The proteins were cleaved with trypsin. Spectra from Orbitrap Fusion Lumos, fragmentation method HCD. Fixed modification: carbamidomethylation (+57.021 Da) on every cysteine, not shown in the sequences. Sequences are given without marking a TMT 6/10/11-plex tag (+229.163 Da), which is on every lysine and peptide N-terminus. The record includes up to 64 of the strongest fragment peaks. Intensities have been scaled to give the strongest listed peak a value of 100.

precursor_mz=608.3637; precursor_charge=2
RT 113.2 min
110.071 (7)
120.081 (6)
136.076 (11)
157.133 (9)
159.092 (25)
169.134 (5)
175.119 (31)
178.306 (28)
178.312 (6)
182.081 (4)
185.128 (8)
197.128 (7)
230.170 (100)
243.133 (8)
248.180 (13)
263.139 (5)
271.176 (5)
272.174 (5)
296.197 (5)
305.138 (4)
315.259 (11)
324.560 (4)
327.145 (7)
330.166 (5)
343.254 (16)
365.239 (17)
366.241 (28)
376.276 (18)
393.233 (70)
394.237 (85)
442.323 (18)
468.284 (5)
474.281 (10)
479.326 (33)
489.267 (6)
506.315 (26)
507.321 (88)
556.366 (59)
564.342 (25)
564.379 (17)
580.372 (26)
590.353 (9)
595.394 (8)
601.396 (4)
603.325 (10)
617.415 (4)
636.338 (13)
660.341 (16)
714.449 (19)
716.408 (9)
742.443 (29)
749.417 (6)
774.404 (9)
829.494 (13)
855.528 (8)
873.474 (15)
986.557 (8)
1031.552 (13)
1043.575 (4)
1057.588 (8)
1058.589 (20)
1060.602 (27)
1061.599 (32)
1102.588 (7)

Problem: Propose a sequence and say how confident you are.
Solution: LVNWIWR
Posterior probability: 0.98

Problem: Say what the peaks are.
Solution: 230.17 = intact tag, 556.37 = b3, 175.12 = y1, 742.44 = b4, 159.09 = imm(W), 714.45 = a4, 442.32 = b2, 343.25 = b1, 873.47 = y6, 315.26 = a1, 474.28 = y3, 774.40 = y5, 855.53 = b5

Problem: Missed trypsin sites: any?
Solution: No, none.